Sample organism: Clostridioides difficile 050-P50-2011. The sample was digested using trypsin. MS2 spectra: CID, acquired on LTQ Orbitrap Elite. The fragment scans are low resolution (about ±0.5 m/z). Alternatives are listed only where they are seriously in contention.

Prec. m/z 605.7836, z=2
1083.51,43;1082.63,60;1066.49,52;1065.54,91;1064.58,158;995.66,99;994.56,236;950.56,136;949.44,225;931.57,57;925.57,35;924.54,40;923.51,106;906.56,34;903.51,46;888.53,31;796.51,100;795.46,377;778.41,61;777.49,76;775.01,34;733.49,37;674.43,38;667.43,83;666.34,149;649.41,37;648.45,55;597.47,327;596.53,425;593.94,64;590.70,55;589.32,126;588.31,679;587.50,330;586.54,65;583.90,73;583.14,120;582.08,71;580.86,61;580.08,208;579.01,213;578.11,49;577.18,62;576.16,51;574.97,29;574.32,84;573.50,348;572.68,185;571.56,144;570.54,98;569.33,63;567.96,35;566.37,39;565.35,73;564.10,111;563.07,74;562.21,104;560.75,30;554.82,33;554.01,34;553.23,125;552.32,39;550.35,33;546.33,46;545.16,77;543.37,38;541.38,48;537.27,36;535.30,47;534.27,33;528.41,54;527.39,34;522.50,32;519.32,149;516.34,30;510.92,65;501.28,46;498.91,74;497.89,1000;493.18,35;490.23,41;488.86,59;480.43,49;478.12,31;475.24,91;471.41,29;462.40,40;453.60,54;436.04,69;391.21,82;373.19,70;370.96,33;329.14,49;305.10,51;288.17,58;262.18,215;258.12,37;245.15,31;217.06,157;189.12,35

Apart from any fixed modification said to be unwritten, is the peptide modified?
No reportable modification.

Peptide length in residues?
Residues: 10.

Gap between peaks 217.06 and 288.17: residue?
Gap: 71.11 | Match: alanine (A) | Residue mass: 71.04

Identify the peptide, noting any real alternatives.
SEAQEFKEDK
Match probability: 0.99

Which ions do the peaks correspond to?
262.18 → y2
391.21 → y3
519.32 → y4
666.34 → y5
795.46 → y6
923.51 → y7
994.56 → y8
497.89 → y8^2
562.21 → y9^2
217.06 → b2
288.17 → b3
545.16 → b5
949.44 → b8
475.24 → b8^2
1064.58 → b9
245.15 → y2-17
373.19 → y3-18
501.28 → y4-18
648.45 → y5-18
777.49 → y6-18
189.12 → a2
596.53 → parent-18^2
667.43 → y5+i
796.51 → y6+i
924.54 → y7+i
950.56 → b8+i
995.66 → y8+i
1065.54 → b9+i

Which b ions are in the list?
b2, b3, b5, b8 and b9.